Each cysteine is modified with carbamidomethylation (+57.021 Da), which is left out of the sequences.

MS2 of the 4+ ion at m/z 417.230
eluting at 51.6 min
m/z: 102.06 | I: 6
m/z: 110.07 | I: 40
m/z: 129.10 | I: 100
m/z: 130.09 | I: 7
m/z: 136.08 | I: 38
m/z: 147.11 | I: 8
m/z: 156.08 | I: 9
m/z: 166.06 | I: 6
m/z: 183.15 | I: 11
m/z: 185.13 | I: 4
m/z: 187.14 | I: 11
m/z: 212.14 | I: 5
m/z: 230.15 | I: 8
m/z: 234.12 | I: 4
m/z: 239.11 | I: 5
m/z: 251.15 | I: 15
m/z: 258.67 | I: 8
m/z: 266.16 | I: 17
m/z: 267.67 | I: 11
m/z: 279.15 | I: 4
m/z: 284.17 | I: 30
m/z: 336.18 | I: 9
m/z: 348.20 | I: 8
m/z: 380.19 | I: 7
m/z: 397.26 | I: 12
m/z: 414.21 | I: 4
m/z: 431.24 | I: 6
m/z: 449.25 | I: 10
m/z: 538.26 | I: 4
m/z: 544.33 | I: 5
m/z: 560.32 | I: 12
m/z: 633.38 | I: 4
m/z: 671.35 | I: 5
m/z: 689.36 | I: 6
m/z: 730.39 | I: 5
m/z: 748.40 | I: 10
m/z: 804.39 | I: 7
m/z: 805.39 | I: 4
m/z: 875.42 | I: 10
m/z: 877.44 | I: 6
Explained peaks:
| m/z | ion |
|---|---|
| 147.11 | y1 |
| 284.17 | y2 |
| 397.26 | y3 |
| 560.32 | y4 |
| 689.36 | y5 |
| 804.39 | y6 |
| 875.42 | y7 |
| 230.15 | b2 |
| 129.10 | y1-H2O |
| 130.09 | y1-NH3 |
| 266.16 | y2-H2O |
| 671.35 | y5-H2O |
| 336.18 | y5-H2O++ |
| 212.14 | b2-H2O |
| 185.13 | int(LA) |
| 239.11 | int(HT) |
| 251.15 | int(IH) |
| 348.20 | int(PIH) |
| 414.21 | int(YIH) |
| 449.25 | int(PIHT) |
| 102.06 | imm E |
| 110.07 | imm H |
| 136.08 | imm Y |
Putative peptide: TKPIHTLADEYIHK
Estimated confidence: confident, 99%
Modified residues: none | Monoisotopic mass: 1664.8886 Da | Matched intensity: 76% | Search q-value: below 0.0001 | Order not fixed by the main ion series: T1-K2, P3-L7

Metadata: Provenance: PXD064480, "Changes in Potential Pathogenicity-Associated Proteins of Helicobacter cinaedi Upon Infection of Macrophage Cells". Organism of origin: Helicobacter cinaedi CCUG 18818 = ATCC BAA-847. Sample conditions: strain: ATCC BAA-847. Peptides were produced with trypsin as the protease. Spectra were acquired on Q Exactive HF.